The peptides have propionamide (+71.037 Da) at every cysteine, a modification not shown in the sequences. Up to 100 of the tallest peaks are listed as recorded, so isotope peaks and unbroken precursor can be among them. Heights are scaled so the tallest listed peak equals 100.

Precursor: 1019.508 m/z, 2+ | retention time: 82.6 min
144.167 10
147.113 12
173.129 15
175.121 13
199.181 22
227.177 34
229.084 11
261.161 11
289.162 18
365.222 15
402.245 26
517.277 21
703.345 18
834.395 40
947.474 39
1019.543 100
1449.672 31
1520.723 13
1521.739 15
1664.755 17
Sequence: LLFSGASDNSVIMWDIGGR, 99%
Modifications: none
Elemental formula: C90H140N24O28S
Intensity explained: 66%
Bond coverage: 11 of 18
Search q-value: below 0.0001
Species: Bos taurus
Order taken from the database: S4-G5, S7-V11
Peak assignments: 175.121 -> y(1), 289.162 -> y(3), 402.245 -> y(4), 517.277 -> y(5), 703.345 -> y(6), 834.395 -> y(7), 947.474 -> y(8), 1449.672 -> y(13), 1520.723 -> y(14), 1664.755 -> y(16), 227.177 -> b(2), 1521.739 -> b(14), 199.181 -> a(2), 261.161 -> internal LF

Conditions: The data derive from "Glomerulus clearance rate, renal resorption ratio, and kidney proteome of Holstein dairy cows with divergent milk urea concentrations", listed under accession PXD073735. The biological source of the sample is Bos taurus. Sample conditions: strain: German Holstein; material: kidney cortex and medulla; medium: total mixed ration, 15% crude protein. Digested with trypsin. Spectra from Q Exactive HF.